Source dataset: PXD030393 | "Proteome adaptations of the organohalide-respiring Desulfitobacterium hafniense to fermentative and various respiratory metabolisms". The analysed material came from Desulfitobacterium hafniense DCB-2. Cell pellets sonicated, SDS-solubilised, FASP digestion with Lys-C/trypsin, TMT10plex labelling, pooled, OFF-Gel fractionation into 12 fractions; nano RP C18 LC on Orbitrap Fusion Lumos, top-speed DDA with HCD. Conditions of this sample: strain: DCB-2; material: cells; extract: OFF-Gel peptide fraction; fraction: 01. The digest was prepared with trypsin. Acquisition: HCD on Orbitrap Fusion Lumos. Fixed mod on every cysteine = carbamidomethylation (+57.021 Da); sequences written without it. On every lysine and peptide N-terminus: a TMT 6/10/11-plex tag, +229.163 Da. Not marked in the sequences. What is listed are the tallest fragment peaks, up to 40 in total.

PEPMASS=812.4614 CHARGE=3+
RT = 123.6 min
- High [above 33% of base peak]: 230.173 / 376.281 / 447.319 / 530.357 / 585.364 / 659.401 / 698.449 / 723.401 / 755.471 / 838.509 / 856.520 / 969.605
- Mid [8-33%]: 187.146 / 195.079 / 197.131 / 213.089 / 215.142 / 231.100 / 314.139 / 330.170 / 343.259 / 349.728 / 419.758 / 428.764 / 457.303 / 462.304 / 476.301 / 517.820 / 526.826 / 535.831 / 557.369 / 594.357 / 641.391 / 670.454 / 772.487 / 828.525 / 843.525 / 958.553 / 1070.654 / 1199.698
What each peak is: y(1) +K (376.281), y(2) +A (447.319), y(3) +M(ox) (594.357), y(4) +E (723.401), b(1) +L (343.259), b(2) +N (457.303), b(3) +Q (585.364), b(4) +I (698.449), b(5) +G (755.471), b(6) +T (856.520), b(7) +L (969.605), b(8) +T (1070.654), b(9) +E (1199.698), y(3)-CH4SO (530.357), y(4)-CH4SO (659.401), y(5)-CH4SO (772.487), y(6)-CH4SO (843.525), y(7)-CH4SO (958.553), b(6)-H2O (838.509), a(3) (557.369), a(4) (670.454), a(6) (828.525), int TL-CO (187.146), int TL-H2O (197.131), int TE-H2O (213.089), int TL (215.142), int TE (231.100), int TLD (330.170), tag ion (230.173)
Interpretation: LNQIGTLTETLDAIEM(ox)AK, probability 99%
Calculated mass: 2434.3395 Da; Mass error: +9.4 ppm; Matched intensity: 85%; Bonds covered: 13 of 17; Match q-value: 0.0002; Source protein: Enolase 2 (eno2, Q24MW5); Protein's organism: Desulfitobacterium hafniense; Stretches of unproven order: T10-I14